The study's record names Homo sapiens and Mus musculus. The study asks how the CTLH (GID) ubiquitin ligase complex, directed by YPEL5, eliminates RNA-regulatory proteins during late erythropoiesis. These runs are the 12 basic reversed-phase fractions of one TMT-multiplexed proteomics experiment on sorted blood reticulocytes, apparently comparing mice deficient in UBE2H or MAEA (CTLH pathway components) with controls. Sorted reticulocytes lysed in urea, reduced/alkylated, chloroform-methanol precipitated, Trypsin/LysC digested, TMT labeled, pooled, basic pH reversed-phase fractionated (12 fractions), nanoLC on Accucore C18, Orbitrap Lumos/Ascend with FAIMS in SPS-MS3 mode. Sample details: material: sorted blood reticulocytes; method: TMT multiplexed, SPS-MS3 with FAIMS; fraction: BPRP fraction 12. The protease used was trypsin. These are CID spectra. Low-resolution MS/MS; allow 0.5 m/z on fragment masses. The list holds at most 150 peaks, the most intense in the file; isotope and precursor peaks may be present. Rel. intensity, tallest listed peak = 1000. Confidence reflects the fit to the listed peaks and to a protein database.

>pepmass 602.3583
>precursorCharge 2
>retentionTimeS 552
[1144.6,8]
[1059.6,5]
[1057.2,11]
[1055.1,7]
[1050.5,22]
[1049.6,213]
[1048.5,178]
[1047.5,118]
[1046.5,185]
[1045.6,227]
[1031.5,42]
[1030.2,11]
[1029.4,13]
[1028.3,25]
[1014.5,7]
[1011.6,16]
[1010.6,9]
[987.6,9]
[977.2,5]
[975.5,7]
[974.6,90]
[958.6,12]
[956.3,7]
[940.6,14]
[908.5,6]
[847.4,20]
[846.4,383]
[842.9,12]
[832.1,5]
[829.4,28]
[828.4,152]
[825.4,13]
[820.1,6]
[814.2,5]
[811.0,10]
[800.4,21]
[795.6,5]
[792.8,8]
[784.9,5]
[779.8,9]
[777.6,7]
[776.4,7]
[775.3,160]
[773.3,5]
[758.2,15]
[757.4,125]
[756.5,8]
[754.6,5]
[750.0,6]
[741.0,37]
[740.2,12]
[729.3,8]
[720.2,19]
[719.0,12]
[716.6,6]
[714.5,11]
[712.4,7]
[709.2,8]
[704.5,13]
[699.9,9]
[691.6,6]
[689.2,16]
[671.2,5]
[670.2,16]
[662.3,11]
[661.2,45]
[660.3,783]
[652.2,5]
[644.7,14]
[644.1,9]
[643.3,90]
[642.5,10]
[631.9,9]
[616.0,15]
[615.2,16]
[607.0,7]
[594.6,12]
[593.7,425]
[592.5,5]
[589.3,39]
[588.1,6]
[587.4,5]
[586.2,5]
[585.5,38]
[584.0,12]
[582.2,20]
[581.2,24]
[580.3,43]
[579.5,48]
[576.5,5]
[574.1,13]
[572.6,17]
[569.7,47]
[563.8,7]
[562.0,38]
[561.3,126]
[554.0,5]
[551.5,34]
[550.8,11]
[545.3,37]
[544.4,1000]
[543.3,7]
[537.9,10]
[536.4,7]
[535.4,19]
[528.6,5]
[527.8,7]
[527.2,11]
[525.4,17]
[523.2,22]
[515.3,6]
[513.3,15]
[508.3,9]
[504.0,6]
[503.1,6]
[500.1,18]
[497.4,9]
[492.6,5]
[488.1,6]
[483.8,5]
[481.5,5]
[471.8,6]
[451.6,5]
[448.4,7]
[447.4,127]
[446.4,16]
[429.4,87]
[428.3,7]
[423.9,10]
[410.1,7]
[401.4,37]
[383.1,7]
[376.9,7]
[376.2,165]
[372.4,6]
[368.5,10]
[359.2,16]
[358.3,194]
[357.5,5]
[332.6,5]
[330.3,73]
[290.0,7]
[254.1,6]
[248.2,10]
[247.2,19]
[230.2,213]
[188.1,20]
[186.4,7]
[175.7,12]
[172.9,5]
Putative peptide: [TMT6plex]-QADVNAK[TMT6plex]
Probability correct: 0.99
Other candidates: -
Modifications: a TMT 6/10/11-plex tag on the N-terminus and a TMT 6/10/11-plex tag on K7 | Elemental formula: C46[13C]8H92N12[15N]2O16 | Calculated mass: 1202.7025 Da | Error: -0.4 ppm | Bond coverage: 6 of 6 | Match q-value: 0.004 | Termini: one end was not made by the enzyme | Residues the ladder does not order: none
Peak annotations:
a(1)+: 330.3
b(1)+ or y(1)-H2O+: 358.3
y(1)+: 376.2
a(2)+: 401.4
b(2)+ or y(2)-H2O+: 429.4
y(2)+: 447.4
y(2)+ M+1: 448.4
b(3)+: 544.4
b(3)+ M+1: 545.3
y(3)+: 561.3
parent-H2O++: 593.7
b(4)+: 643.3
y(4)+: 660.3
y(4)+ M+1: 661.2
b(5)+: 757.4
y(5)+: 775.3
y(5)+ M+1: 776.4
a(6)+: 800.4
b(6)+: 828.4
y(6)+: 846.4
y(6)+ M+1: 847.4